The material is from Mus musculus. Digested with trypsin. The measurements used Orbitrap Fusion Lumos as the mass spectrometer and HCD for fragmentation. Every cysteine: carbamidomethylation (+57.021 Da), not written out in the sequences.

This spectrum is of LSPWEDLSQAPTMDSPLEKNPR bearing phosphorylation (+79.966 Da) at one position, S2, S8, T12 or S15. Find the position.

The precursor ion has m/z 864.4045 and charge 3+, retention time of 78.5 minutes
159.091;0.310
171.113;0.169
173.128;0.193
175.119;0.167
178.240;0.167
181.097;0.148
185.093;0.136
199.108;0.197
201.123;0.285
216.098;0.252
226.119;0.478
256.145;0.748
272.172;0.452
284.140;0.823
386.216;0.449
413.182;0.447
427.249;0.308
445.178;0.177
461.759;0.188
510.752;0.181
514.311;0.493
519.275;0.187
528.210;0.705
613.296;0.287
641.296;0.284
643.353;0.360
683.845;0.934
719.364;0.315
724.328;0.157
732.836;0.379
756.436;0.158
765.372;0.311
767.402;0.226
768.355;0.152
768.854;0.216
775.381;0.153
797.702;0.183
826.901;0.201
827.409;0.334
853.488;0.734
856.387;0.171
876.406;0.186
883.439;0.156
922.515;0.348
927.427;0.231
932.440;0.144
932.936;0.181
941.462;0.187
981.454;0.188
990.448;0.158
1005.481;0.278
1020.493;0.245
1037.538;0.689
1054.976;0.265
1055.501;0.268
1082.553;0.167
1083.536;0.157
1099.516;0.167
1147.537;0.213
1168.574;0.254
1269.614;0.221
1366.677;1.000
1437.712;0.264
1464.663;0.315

The location is S15: LSPWEDLSQAPTMDS(+79.97)PLEKNPR. It is S15, and not T12, that fits y8^2 at 510.752 and y8 at 1020.493. S15 accounts for y12^2 at 732.836, y8 at 1020.493 and y12 at 1464.663, which S8 cannot do. Checked against b5 at 613.296, y12^2 at 732.836 and y12 at 1464.663: S15 fits, no fit for S2.

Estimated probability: 0.99
Peak annotations: immonium W (159.09) | internal PT-CO (171.11) | a2 (173.13) | y1 (175.12) | internal PT-H2O (181.10) | internal SP (185.09) | internal PT (199.11) | b2 (201.12) | internal SQ (216.10) | internal PW-CO (256.15) | y2 (272.17) | internal PW (284.14) | y3 (386.22) | internal PWE (413.18) | y7^2 (427.25) | internal PTMD (445.18) | y8-H3PO4^2 (461.76) | y8^2 (510.75) | y4 (514.31) | y9-H3PO4^2 (519.28) | internal PWED (528.21) | b5 (613.30) | internal PWEDL (641.30) | y5 (643.35) | y12-H3PO4^2 (683.85) | y13-H3PO4^2 (719.36) | y12-NH3^2 (724.33) | y12^2 (732.84) | y6 (756.44) | y13^2 (768.36) | y13^2 13C (768.85) | y20^3 (797.70) | y15-H3PO4^2 (826.90) | y15-H3PO4^2 13C (827.41) | y7 (853.49) | y16-H3PO4^2 (883.44) | y8-H3PO4 (922.52) | y16^2 (932.44) | y16^2 13C (932.94) | y17-NH3^2 (981.45) | y18-H3PO4^2 (1005.48) | y8 (1020.49) | y9-H3PO4 (1037.54) | y10-H3PO4 (1168.57) | y11-H3PO4 (1269.61) | y12-H3PO4 (1366.68) | y13-H3PO4 (1437.71) | y12 (1464.66)